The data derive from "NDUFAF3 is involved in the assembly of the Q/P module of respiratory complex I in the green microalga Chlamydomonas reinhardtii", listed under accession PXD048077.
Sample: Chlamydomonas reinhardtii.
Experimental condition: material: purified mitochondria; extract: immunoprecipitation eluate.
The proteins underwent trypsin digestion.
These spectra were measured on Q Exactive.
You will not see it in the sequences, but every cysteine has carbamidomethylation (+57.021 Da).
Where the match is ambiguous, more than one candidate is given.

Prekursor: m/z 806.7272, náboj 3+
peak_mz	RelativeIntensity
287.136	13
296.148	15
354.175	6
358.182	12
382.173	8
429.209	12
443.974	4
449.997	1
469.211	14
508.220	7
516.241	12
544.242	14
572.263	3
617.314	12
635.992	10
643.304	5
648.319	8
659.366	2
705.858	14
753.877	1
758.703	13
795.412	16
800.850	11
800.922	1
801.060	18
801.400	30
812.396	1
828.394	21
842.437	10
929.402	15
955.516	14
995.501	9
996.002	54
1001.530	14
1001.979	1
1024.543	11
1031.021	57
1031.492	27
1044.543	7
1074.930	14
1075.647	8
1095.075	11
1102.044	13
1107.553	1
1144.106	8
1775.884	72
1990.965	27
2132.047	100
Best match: GSAAAADVGEGSEERATLITEVER
ID confidence: 0.90
Formula: C98H164N30O41; Theoretical neutral mass: 2417.1670 Da; Share of listed intensity explained: 52%; Cleavages seen: 7 of 23; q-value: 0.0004
Fragment annotation:
287.136,b4
429.209,b6
516.241,a7
544.242,b7
643.304,b8
795.412,y14^2
801.060,parent-NH3^3
801.400,parent-NH3^3 13C
828.394,b18-NH3^2
995.501,y18^2
1031.021,y19^2
1102.044,y21^2
1775.884,y16
2132.047,y20